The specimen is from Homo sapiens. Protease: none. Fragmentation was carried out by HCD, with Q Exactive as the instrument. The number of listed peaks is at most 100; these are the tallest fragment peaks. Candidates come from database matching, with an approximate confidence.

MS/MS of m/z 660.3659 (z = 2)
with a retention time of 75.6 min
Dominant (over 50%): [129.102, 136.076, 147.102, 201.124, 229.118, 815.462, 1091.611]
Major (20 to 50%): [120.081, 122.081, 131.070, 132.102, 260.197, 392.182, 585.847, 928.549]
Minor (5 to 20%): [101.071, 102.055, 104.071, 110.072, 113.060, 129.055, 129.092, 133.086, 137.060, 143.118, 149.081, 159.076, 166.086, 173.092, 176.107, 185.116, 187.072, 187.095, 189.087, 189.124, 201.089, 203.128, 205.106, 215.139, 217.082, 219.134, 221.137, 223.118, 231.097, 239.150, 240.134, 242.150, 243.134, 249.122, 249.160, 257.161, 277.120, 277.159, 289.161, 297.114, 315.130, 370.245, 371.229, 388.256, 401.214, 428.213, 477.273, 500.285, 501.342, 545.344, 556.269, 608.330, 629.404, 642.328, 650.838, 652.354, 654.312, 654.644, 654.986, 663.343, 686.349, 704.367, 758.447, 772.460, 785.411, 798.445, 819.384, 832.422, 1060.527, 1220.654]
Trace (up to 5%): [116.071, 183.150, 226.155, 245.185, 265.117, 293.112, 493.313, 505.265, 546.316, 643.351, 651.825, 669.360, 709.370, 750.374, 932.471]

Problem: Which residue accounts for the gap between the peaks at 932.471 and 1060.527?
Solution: They sit 128.056 apart, and that matches glutamine (Q) (residue mass 128.059).

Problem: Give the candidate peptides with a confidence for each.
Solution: VEYLGEQIQKL
Reliability: 99%
Runners-up: none

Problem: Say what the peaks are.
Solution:
132.10 → y1
260.20 → y2
388.26 → y3
501.34 → y4
629.40 → y5
758.45 → y6
815.46 → y7
928.55 → y8
1091.61 → y9
1220.65 → y10
229.12 → b2
392.18 → b3
505.27 → b4
819.38 → b7
932.47 → b8
1060.53 → b9
370.25 → y3-H2O
371.23 → y3-NH3
201.12 → a2
477.27 → a4
315.13 → internal GEQ
428.21 → internal LGEQ
101.07 → Q immonium
102.06 → E immonium
136.08 → Y immonium

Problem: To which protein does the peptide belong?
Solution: Conserved oligomeric Golgi complex subunit 2 (COG2, Q14746), residues 699 to 709.